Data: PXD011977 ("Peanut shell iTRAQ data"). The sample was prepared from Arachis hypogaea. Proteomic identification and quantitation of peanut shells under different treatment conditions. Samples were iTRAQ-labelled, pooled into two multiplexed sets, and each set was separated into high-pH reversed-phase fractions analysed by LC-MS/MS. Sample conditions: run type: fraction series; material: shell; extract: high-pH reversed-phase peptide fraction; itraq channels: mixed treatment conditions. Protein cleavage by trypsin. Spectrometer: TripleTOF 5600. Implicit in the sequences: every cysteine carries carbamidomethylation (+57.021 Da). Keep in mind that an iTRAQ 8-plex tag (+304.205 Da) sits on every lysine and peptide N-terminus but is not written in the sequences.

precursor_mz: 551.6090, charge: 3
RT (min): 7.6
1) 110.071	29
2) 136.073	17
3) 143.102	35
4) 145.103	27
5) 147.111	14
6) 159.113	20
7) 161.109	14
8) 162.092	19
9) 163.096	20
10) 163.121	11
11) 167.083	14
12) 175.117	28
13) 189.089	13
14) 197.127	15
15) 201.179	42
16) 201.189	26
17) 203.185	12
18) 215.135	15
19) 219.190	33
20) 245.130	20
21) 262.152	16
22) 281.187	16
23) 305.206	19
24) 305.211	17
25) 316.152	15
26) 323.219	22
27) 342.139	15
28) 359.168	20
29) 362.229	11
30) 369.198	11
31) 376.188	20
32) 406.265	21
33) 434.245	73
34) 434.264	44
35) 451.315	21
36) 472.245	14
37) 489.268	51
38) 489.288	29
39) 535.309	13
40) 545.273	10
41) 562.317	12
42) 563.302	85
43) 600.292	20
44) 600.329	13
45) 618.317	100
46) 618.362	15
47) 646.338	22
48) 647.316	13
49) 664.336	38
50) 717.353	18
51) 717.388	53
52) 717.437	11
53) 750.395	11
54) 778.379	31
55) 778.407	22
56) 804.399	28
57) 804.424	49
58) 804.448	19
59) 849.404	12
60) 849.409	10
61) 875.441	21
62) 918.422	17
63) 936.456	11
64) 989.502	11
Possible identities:
* EETNASVELNSR (0.99)
PTMs: only the fixed ones; Elemental formula: C60[13C]7H113N20[15N]O27; Calculated monoisotopic mass: 1651.8320 Da; Mass error: -16.2 ppm; Cleavages seen: 11 of 11; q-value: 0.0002; Neutral mass: 1651.805 Da
Labelled peaks: {"y1": 175.12, "y2-NH3": 245.13, "y2": 262.15, "whole tag": 305.21, "internal-SVE": 316.15, "y3-NH3": 359.17, "y3": 376.19, "a1": 406.27, "b1": 434.26, "y4-NH3": 472.25, "y4": 489.27, "a2": 535.31, "b2-H2O": 545.27, "b2": 563.30, "y5-H2O": 600.29, "y5": 618.32, "b3-H2O": 646.34, "b3": 664.34, "y6": 717.39, "a4": 750.40, "b4": 778.38, "y7": 804.42, "b5": 849.41, "y8": 875.44, "b6-H2O": 918.42, "b6": 936.46, "y9": 989.50}